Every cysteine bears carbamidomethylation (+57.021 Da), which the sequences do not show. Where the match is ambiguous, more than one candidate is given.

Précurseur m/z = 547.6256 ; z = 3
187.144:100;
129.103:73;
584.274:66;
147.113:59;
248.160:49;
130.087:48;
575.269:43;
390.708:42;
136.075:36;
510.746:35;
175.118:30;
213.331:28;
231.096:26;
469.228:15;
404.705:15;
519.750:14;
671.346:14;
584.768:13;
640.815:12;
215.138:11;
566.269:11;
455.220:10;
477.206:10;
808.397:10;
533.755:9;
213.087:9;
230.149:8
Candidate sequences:
- TIDRQGHETEIITK, probability 0.99
Monoisotopic mass: 1639.8529 Da | Precursor mass error: +1.2 ppm | Share of listed intensity explained: 76%
Annotation:
187.144:100 <a2>;
129.103:73 <y1-18>;
584.274:66 <b10^2+>;
147.113:59 <y1>;
248.160:49 <y2>;
130.087:48 <y1-17>;
575.269:43 <b10-18^2+>;
390.708:42 <?>;
136.075:36 <?>;
510.746:35 <b9-18^2+>;
175.118:30 <?>;
213.331:28 <?>;
231.096:26 <internal-ET>;
469.228:15 <b8^2+>;
404.705:15 <b7^2+>;
519.750:14 <b9^2+>;
671.346:14 <b6>;
584.768:13 <?>;
640.815:12 <b11^2+>;
215.138:11 <b2>;
566.269:11 <?>;
455.220:10 <?>;
477.206:10 <?>;
808.397:10 <b7>;
533.755:9 <?>;
213.087:9 <internal-ET-18>;
230.149:8 <y2-18>

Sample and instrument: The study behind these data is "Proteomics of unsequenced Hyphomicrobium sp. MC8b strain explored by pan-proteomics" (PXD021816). Organism: Hyphomicrobium sp. MC8b. The sample: strain: MC8b; material: cells; medium: mineral minimal medium; time: exponential phase; genome: PRJEB40967. Proteolysis: trypsin. Instrument = Q Exactive HF.